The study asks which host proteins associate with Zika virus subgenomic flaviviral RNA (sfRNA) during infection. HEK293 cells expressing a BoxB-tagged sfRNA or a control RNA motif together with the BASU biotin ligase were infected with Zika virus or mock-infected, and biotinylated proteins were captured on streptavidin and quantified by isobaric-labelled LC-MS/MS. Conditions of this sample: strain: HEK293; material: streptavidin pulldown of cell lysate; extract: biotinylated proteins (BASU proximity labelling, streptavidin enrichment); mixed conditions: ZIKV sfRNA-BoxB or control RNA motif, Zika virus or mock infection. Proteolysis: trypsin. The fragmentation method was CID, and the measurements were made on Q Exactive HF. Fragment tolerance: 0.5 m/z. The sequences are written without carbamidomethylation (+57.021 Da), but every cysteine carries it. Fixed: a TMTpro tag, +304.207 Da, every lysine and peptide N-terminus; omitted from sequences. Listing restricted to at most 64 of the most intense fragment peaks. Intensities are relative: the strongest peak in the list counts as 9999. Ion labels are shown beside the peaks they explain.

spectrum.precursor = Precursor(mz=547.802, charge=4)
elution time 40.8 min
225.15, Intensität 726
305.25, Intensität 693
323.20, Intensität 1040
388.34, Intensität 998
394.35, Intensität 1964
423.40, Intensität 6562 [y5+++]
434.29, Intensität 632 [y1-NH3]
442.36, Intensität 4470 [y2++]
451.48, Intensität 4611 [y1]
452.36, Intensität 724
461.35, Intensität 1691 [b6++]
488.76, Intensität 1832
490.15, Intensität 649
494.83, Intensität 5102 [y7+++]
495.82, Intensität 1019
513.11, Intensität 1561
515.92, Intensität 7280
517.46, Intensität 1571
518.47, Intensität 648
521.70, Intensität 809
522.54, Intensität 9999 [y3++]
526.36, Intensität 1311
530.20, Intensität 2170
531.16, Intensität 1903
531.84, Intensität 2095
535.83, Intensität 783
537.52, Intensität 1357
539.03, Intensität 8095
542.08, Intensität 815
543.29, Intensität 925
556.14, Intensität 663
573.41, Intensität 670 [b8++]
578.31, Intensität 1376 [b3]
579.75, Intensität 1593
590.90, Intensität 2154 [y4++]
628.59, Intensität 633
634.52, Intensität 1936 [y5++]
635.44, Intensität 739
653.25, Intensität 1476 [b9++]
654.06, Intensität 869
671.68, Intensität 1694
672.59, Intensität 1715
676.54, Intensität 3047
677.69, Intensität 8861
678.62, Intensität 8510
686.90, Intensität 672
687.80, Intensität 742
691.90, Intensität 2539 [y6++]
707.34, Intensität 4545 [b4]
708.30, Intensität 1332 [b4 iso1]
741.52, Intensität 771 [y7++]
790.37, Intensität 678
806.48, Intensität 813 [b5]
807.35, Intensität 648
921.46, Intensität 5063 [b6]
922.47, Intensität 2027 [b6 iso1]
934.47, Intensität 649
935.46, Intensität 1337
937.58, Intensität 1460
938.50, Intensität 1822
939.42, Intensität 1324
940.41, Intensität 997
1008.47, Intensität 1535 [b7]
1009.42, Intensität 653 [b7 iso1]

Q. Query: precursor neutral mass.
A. 2187.179 Da, which is the difference m/z − 1.00728 multiplied by 4.

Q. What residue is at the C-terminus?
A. Residue: lysine (K).

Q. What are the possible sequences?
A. GSEEVDSHCKK (high)

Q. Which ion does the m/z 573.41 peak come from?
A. The peak at m/z 573.41 is the ion b8++, which here means the first 8 residues (GSEEVDSH), charge 2+.

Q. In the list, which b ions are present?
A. b3, b4, b5, b6, b7, b8 and b9.

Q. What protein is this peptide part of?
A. Ribosomal biogenesis protein LAS1L (LAS1L, Q9Y4W2), residues 248 to 258.

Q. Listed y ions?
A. y1, y2, y3, y4, y5, y6 and y7.